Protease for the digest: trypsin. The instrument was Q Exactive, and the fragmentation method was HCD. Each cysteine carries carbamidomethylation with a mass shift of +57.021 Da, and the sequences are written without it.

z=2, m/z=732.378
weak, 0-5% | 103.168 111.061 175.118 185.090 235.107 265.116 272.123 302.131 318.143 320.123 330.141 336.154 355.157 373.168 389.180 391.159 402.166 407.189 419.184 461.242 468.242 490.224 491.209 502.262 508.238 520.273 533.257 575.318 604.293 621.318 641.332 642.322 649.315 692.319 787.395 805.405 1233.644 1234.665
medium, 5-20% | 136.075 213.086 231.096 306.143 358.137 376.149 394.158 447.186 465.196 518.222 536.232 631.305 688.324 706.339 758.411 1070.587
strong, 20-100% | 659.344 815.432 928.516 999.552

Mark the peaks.
- 175.12: y1
- 461.24: y5
- 659.34: y7
- 758.41: y8
- 815.43: y9
- 928.52: y10
- 999.55: y11
- 1070.59: y12
- 1233.64: y13
- 231.10: b2
- 394.16: b3
- 465.20: b4
- 536.23: b5
- 649.32: b6
- 706.34: b7
- 805.41: b8
- 641.33: y7-H2O
- 642.32: y7-NH3
- 213.09: b2-H2O
- 376.15: b3-H2O
- 447.19: b4-H2O
- 518.22: b5-H2O
- 631.31: b6-H2O
- 688.32: b7-H2O
- 787.40: b8-H2O
- 508.24: a5
- 621.32: a6
- 235.11: int(YA)
- 265.12: int(TY)
- 306.14: int(YAA)
- 318.14: int(TYA-H2O)
- 336.15: int(TYA)
- 407.19: int(TYAA)
- 136.08: immonium Y

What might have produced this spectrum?
- ETYAALGVPTGSAAR (0.99)

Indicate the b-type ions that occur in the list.
b2, b3, b4, b5, b6, b7 and b8.

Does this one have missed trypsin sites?
Zero missed sites.

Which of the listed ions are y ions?
y1, y5, y7, y8, y9, y10, y11, y12 and y13.